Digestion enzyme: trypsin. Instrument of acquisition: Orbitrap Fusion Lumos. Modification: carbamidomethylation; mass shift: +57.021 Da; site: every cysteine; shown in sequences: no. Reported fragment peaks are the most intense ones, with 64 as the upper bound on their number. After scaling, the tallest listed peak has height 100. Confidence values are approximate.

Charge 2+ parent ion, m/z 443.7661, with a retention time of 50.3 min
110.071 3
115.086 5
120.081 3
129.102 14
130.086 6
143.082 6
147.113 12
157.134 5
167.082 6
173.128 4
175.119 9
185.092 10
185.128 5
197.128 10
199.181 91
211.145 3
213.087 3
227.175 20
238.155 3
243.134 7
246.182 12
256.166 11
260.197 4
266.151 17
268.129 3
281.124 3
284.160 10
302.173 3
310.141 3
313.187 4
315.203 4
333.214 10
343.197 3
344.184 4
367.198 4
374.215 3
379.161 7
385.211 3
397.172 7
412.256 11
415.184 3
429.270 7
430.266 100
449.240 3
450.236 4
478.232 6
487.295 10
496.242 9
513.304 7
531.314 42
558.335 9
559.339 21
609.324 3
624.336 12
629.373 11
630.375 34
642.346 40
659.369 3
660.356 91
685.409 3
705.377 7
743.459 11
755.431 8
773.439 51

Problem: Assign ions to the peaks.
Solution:
147.113  y1+ +K
246.182  y2+ +V
333.214  y3+ +S
430.266  y4+ +P
531.314  y5+ +T
660.356  y6+ +E
773.439  y7+ +L
227.175  b2+ +LL
129.102  y1-H2O+
130.086  y1-NH3+
315.203  y3-H2O+
412.256  y4-H2O+
513.304  y5-H2O+
642.346  y6-H2O+
755.431  y7-H2O+
199.181  a2+
167.082  internal PS-H2O
185.092  internal PS
243.134  internal LE
266.151  internal PSV-H2O
284.160  internal PSV
344.184  internal LET
385.211  internal TPSV
415.184  internal ETPS

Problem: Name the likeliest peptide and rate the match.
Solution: LLETPSVK
Certainty: almost certain
Could also be: none found
Another precursor seems to contribute: AALAALQAR, 2+, precursor 442.77. Ions: b2+ 143.082, y1+ 175.119, b3+ 256.166, y3+ 374.215, y5+ 558.335, y6+ 629.373